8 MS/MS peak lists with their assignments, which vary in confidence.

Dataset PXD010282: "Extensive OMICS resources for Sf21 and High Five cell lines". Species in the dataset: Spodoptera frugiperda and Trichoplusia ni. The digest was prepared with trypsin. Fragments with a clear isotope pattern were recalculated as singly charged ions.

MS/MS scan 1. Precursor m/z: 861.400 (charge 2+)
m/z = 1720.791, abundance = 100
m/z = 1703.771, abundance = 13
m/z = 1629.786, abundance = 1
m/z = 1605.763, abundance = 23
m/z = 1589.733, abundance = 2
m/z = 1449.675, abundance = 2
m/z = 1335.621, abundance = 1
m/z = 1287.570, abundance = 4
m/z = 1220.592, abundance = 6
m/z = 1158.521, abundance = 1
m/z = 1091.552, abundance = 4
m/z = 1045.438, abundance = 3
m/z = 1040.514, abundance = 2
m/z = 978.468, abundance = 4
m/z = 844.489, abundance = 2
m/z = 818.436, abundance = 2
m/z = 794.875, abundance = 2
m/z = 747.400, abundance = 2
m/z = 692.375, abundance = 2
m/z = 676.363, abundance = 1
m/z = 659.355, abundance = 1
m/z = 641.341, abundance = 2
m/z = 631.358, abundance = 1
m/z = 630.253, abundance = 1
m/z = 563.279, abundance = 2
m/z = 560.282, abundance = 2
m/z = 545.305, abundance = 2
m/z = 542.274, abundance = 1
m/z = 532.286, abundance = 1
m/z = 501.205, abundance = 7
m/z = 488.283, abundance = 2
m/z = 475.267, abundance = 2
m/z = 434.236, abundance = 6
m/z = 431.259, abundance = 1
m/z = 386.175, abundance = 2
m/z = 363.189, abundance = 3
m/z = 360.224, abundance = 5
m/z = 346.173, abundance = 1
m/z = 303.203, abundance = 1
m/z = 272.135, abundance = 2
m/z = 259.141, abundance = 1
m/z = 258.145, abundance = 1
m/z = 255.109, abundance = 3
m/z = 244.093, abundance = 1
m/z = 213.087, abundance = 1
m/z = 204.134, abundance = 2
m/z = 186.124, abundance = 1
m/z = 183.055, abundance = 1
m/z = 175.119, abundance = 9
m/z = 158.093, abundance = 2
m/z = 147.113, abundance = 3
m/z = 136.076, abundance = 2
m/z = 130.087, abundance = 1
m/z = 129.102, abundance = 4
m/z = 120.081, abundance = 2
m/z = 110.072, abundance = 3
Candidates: {"DRNDELC[Carbamidomethyl]AALEASTR with an M+1 precursor": "secure"}
PTMs: carbamidomethylation on C7
Calculated monoisotopic mass: 1719.7846 Da
Bonds covered: 12 of 14
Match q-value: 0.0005
Annotated peaks:
158.093	y1-NH3
175.119	y1
255.109	b2-NH3
259.141	y2-NH3
272.135	b2
346.173	y3-NH3
386.175	b3
434.236	y4
501.205	b4
563.279	y5
630.253	b5
676.363	y6
747.400	y7
794.875	y14-NH3++
818.436	y8
978.468	y9
1045.438	b9
1091.552	y10
1158.521	b10
1220.592	y11
1287.570	b11
1335.621	y12
1449.675	y13
1605.763	y14
1720.791	precursor

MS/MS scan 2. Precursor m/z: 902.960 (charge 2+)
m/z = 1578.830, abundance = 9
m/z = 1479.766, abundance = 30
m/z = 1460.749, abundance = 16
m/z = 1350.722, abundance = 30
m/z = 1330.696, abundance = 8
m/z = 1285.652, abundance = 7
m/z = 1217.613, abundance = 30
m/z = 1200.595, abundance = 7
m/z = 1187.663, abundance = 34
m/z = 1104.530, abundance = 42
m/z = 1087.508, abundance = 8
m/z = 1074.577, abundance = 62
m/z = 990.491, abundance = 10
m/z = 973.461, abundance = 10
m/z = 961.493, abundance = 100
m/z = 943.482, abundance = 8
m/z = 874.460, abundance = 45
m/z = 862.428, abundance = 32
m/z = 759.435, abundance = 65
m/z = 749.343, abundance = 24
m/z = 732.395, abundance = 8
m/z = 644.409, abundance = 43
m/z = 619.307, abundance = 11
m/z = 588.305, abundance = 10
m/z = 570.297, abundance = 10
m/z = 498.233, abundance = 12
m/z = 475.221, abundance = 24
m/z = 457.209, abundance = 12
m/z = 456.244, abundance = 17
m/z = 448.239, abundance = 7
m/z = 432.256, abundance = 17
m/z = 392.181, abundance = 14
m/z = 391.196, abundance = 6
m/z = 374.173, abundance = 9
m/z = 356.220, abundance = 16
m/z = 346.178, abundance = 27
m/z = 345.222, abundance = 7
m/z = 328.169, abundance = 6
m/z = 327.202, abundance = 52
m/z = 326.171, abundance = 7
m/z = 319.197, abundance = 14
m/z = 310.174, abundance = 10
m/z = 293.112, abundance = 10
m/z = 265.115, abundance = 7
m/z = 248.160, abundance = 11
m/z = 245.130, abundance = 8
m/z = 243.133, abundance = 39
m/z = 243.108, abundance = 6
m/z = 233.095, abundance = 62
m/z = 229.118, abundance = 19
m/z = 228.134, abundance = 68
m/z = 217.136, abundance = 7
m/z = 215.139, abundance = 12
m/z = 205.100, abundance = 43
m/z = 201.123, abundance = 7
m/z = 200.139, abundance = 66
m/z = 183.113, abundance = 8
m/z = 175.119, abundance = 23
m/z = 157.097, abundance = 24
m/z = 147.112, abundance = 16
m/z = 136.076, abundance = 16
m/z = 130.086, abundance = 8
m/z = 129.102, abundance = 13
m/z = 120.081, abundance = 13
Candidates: {"TMLELLNQLD[Dehydrated]GFEATK": "probable"}
PTMs: dehydration on D10
Calculated monoisotopic mass: 1803.9077 Da
Bonds covered: 12 of 15
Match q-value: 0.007
Annotated peaks:
120.081	immonium F
129.102	y1-H2O
130.086	y1-NH3
147.112	y1
205.100	a2
233.095	b2
248.160	y2
319.197	y3
328.169	b3-H2O
346.178	b3
356.220	LEL internal
374.173	MLE internal
448.239	y4
457.209	b4-H2O
475.221	b4
570.297	b5-H2O
588.305	b5
749.343	y7
862.428	y8
943.482	b8
973.461	y9-NH3
990.491	y9
1087.508	y10-NH3
1104.530	y10
1200.595	y11-NH3
1217.613	y11
1330.696	y12

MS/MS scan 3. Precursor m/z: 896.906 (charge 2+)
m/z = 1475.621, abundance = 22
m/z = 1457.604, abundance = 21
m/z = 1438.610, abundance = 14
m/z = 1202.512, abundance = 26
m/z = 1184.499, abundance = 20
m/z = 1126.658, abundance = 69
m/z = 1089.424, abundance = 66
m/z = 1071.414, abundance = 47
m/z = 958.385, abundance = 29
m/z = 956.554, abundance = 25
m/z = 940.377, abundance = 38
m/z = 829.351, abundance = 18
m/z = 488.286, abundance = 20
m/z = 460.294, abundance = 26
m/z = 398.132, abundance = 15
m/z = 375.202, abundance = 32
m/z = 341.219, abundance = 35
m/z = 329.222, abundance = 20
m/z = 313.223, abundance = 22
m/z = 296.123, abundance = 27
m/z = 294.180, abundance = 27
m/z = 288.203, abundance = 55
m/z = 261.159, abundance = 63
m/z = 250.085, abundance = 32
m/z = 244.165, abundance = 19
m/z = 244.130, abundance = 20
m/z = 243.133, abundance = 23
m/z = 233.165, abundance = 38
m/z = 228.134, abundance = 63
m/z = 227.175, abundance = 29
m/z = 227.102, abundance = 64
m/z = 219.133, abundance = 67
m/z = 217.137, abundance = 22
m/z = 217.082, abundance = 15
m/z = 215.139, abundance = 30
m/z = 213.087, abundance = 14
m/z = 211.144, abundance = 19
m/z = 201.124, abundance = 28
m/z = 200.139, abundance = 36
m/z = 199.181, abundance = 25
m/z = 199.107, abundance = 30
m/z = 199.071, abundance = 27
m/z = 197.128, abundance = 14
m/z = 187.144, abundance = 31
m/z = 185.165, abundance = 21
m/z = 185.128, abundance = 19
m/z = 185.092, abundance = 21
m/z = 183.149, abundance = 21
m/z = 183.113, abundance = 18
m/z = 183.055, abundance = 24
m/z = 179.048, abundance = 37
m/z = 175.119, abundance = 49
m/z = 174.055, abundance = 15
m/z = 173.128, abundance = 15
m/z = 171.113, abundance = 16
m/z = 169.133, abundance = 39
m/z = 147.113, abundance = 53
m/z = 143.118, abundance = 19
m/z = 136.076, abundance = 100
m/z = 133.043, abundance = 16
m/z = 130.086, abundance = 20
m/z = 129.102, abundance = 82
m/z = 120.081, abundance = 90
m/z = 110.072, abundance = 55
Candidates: {"EGNDLYHEMIESGVIS": "probable"}
PTMs: none
Calculated monoisotopic mass: 1791.7985 Da
Bonds covered: 6 of 15
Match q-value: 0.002
Annotated peaks:
110.072	immonium H
136.076	immonium Y
201.124	y2-H2O
219.133	y2
244.130	SGV internal
398.132	b4-H2O
829.351	b7
940.377	b8-H2O
958.385	b8
1071.414	b9-H2O
1089.424	b9
1184.499	b10-H2O
1202.512	b10
1457.604	b13-H2O
1475.621	b13

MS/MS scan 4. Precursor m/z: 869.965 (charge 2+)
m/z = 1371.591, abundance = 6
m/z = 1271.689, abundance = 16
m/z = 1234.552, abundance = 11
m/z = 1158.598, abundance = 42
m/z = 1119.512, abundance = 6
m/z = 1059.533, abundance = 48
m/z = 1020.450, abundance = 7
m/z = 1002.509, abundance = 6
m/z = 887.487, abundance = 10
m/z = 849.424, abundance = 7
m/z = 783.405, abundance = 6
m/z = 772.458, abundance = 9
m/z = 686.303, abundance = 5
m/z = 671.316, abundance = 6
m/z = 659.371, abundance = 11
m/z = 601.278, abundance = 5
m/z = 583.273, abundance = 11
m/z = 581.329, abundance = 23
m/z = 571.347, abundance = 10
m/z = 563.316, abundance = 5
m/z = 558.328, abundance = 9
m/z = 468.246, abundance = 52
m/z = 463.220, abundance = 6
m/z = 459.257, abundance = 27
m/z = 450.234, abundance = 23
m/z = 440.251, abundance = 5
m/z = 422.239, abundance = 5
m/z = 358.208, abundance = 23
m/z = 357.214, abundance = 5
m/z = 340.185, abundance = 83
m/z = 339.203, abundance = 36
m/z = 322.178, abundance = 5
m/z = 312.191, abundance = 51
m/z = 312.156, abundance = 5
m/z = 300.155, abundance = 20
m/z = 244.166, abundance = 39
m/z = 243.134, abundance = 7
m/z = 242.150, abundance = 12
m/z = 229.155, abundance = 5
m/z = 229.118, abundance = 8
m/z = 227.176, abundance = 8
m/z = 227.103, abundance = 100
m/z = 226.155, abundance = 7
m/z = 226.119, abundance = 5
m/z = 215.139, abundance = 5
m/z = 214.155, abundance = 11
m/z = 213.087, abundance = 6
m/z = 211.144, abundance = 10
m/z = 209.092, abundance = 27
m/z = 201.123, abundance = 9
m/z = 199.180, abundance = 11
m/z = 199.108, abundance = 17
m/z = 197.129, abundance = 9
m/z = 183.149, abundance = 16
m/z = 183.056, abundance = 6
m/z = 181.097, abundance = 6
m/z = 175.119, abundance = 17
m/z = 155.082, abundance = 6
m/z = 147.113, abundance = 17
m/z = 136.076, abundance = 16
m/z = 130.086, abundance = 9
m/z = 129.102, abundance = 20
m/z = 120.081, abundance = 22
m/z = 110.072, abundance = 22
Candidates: {"[Formyl]-TPIQIVGDDLTVTNPK": "probable"}
PTMs: formylation on the N-terminus
Calculated monoisotopic mass: 1737.9149 Da
Bonds covered: 14 of 15
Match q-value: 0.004
Annotated peaks:
129.102	y1-H2O
130.086	y1-NH3
147.113	y1
183.149	PI-CO internal
197.129	LT-H2O internal
199.108	a2
201.123	TV internal
209.092	b2-H2O
211.144	PI internal
214.155	IQ-CO internal
215.139	LT internal
226.155	y2-H2O
227.103	b2
229.118	DL internal
242.150	IQ internal
244.166	y2
312.191	a3
322.178	b3-H2O
339.203	PIQ internal
340.185	b3
358.208	y3
440.251	a4
450.234	b4-H2O
459.257	y4
468.246	b4
558.328	y5
563.316	b5-H2O
581.329	b5
659.371	y6
772.458	y7
887.487	y8
1002.509	y9
1059.533	y10
1158.598	y11
1271.689	y12

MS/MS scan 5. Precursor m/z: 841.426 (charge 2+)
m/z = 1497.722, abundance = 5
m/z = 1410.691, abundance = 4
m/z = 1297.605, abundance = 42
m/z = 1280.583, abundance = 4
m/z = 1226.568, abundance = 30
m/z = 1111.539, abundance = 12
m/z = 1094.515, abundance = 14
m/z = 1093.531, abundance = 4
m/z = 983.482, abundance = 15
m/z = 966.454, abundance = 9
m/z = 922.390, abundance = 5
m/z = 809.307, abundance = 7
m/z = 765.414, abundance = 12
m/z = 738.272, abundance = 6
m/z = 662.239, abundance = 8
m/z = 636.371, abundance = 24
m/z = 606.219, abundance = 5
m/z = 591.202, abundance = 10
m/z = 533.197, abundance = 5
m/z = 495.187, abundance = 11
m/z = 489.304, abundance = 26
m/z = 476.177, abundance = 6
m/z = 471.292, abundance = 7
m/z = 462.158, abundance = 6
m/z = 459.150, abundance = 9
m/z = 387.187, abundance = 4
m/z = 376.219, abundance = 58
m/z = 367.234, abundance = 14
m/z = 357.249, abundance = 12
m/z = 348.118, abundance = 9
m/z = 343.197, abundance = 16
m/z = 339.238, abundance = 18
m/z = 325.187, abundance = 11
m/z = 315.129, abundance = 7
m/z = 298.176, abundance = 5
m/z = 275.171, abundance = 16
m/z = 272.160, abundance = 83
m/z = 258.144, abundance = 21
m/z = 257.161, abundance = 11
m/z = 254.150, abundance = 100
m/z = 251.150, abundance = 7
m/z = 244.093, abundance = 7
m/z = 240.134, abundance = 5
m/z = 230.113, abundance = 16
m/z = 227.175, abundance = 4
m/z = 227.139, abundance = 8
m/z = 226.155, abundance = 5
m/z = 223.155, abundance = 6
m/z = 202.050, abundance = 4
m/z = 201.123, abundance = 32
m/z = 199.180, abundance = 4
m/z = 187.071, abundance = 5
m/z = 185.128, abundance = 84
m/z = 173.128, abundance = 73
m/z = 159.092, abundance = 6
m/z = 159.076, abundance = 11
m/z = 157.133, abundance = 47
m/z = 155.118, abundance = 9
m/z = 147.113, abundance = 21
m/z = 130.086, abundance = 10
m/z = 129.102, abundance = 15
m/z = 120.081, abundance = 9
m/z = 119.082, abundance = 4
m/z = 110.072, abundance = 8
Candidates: {"LASIADQW[Dioxidation]EFLTQK": "probable"}
PTMs: dioxidation on W8
Calculated monoisotopic mass: 1680.8359 Da
Bonds covered: 12 of 13
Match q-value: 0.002
Annotated peaks:
120.081	immonium F
129.102	y1-H2O
130.086	y1-NH3
147.113	y1
157.133	a2
159.076	AS internal
159.092	immonium W
173.128	SI-CO internal
185.128	b2
187.071	AD internal
201.123	SI internal
230.113	TQ internal
244.093	DQ internal
254.150	b3-H2O
257.161	y2-H2O
258.144	y2-NH3
272.160	b3
275.171	y2
315.129	ADQ internal
325.187	LTQ-H2O internal
343.197	LTQ internal
348.118	W[Dioxidation]E internal
367.234	b4-H2O
376.219	y3
387.187	SIAD internal
462.158	DQW[Dioxidation] internal
471.292	y4-H2O
476.177	QW[Dioxidation]E internal
489.304	y4
495.187	W[Dioxidation]EF internal
533.197	ADQW[Dioxidation] internal
591.202	DQW[Dioxidation]E internal
636.371	y5
765.414	y6
966.454	y7-NH3
983.482	y7
1093.531	y8-H2O
1094.515	y8-NH3
1111.539	y8
1226.568	y9
1280.583	y10-NH3
1297.605	y10
1410.691	y11
1497.722	y12

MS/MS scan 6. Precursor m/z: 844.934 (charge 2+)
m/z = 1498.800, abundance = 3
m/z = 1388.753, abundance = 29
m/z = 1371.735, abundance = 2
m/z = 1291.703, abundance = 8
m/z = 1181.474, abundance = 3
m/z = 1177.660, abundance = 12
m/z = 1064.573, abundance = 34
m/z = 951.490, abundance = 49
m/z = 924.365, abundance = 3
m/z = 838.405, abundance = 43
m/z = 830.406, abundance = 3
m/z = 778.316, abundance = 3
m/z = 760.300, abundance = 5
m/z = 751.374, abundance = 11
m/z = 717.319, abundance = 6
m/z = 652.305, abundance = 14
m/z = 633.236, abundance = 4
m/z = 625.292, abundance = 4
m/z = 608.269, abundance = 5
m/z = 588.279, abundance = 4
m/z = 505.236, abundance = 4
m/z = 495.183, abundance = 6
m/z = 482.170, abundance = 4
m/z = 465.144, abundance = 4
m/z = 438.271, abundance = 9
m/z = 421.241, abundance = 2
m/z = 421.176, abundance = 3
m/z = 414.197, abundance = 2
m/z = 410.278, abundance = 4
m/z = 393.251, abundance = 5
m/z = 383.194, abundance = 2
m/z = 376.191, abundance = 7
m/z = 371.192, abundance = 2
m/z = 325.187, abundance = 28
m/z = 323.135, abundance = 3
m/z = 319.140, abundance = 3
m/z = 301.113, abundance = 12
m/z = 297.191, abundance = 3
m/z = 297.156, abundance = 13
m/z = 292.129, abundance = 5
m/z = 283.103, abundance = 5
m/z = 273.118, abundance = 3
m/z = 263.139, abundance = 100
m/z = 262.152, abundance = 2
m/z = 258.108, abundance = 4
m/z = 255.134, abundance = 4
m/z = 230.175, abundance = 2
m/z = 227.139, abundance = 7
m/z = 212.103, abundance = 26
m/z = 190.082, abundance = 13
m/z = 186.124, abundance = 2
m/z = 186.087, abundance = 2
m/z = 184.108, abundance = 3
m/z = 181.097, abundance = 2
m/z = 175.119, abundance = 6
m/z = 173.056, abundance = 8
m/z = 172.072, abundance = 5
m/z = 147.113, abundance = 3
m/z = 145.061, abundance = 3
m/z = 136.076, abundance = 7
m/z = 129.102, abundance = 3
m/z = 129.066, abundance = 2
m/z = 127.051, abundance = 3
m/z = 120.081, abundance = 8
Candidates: {"N[Deamidated]GQPNLLLSVFENSR": "probable"}
PTMs: deamidation on N1
Calculated monoisotopic mass: 1687.8529 Da
Bonds covered: 13 of 14
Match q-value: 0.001
Annotated peaks:
120.081	immonium F
145.061	a2
173.056	b2
175.119	y1
184.108	PN-CO internal
186.087	GQ internal
212.103	PN internal
262.152	y2
273.118	a3
283.103	b3-H2O
301.113	b3
325.187	PNL internal
376.191	y3
438.271	PNLL internal
495.183	b5-NH3
505.236	y4
608.269	b6-NH3
625.292	b6
652.305	y5
751.374	y6
838.405	y7
951.490	y8
1064.573	y9
1177.660	y10
1291.703	y11
1371.735	y12-NH3
1388.753	y12
1498.800	y13-H2O

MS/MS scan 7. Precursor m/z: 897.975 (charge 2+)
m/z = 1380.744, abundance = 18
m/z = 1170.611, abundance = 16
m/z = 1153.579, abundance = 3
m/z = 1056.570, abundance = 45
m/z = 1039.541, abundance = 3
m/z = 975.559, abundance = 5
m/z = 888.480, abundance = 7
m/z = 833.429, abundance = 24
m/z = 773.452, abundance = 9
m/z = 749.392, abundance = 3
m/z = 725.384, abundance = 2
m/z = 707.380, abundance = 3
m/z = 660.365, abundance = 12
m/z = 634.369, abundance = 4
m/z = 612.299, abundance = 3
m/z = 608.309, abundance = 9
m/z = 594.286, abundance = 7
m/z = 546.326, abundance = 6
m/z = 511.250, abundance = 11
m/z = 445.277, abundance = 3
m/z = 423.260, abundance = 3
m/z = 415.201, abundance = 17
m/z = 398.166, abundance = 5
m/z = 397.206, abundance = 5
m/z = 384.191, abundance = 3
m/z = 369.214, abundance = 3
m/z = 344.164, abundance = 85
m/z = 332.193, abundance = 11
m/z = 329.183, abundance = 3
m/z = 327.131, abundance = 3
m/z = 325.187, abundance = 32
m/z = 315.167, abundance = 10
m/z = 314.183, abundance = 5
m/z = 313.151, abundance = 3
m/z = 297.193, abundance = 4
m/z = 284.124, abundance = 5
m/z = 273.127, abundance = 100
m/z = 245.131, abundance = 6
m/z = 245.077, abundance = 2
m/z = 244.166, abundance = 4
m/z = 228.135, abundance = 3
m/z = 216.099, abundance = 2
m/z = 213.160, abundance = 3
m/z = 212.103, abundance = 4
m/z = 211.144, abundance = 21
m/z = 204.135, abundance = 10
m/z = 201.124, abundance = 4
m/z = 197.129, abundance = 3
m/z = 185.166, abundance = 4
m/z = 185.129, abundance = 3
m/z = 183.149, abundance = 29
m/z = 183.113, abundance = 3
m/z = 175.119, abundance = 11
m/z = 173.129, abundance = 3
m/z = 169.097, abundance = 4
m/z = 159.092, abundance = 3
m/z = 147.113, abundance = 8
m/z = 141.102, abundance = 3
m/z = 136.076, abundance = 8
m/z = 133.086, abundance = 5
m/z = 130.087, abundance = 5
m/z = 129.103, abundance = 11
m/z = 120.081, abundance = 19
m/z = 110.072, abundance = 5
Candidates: {"[Formyl]-MLAAPINPADINTIQGK": "probable"}
PTMs: formylation on the N-terminus
Calculated monoisotopic mass: 1793.9346 Da
Bonds covered: 13 of 16
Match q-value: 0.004
Annotated peaks:
129.103	y1-H2O
130.087	y1-NH3
141.102	AP-CO internal
147.113	y1
169.097	AP internal
183.149	PI-CO internal
185.129	LA internal
204.135	y2
211.144	PI internal
212.103	NP internal
216.099	NT internal
228.135	IN internal
245.131	a2
273.127	b2
284.124	PAD internal
314.183	y3-H2O
315.167	y3-NH3
325.187	PIN internal
329.183	INT internal
332.193	y3
344.164	b3
397.206	PADI internal
398.166	NPAD internal
415.201	b4
445.277	y4
511.250	PADIN internal
546.326	y5
612.299	PADINT internal
660.365	y6
773.452	y7
888.480	y8
1039.541	y10-NH3
1056.570	y10
1153.579	y11-NH3
1170.611	y11
1380.744	y13

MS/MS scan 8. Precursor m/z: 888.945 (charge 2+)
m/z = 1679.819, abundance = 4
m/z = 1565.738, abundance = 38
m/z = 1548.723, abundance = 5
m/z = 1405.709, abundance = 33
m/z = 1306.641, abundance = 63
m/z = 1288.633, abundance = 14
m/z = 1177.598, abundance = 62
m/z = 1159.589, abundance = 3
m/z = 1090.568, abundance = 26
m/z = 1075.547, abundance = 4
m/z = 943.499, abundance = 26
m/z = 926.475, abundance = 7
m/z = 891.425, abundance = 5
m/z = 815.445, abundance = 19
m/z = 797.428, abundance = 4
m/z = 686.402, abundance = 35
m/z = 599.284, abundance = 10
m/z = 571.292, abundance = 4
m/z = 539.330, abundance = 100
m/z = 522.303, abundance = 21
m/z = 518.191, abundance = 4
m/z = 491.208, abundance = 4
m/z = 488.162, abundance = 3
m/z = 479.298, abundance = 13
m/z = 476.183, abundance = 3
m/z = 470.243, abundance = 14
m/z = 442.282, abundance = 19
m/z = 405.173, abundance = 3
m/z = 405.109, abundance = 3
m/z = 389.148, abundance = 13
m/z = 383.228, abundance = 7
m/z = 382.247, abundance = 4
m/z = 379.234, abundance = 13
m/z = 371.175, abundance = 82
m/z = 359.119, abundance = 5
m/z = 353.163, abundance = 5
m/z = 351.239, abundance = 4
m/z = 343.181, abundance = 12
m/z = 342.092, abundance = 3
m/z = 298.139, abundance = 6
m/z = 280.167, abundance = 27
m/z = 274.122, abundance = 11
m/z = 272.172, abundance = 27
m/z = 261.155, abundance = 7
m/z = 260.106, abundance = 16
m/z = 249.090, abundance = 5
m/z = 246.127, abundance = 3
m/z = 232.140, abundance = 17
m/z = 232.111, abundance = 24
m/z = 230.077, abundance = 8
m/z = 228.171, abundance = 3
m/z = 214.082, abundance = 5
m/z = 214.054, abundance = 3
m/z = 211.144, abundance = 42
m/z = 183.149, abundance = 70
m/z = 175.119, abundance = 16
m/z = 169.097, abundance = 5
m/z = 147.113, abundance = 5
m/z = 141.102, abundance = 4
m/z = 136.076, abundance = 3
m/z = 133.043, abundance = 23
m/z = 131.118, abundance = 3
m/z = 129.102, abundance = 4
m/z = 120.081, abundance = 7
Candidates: {"PEIM[Oxidation]SKLAGESESNLR": "uncertain"}
Annotated peaks:
175.119	y1
571.292	b11-H2O++
797.428	b7-H2O
815.445	b7
891.425	y8
926.475	b9-NH3
943.499	b9
1075.547	y10
1159.589	b11
1288.633	b12
1679.819	y15